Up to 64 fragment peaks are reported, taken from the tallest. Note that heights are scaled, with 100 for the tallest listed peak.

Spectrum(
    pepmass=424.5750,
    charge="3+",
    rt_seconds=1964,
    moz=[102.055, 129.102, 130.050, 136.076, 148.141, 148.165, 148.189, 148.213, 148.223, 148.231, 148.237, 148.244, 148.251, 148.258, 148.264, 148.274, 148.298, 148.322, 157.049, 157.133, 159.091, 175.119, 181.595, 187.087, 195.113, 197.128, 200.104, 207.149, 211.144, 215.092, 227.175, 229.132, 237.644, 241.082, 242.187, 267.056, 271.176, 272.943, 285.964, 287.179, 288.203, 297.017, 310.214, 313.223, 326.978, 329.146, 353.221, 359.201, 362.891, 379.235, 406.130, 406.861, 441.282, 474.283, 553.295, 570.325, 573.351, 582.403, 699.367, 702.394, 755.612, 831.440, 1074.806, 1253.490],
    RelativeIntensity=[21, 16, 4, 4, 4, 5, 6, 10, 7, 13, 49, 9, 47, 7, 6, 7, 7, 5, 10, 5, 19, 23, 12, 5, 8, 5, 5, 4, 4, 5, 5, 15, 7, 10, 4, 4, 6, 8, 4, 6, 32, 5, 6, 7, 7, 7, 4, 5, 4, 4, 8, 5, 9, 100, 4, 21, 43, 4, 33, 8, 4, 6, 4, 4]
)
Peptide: KLAQEEVWIR - very strong
Chemical formula: C58H94N16O16; Explained intensity: 51%; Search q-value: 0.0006; Precursor neutral mass: 1270.703 Da
Identified fragments:
- 102.055: imm E
- 159.091: imm W
- 175.119: y1
- 200.104: internal AQ
- 229.132: y3-NH3 2+
- 237.644: y3 2+
- 242.187: b2
- 271.176: y2-NH3
- 287.179: y4 2+
- 288.203: y2
- 313.223: b3
- 329.146: internal AQE
- 441.282: b4
- 474.283: y3
- 553.295: b5-NH3
- 570.325: b5
- 573.351: y4
- 699.367: b6
- 702.394: y5
- 831.440: y6

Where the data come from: The proteins had been digested by trypsin. The mass spectrometer used for acquisition was Orbitrap Eclipse.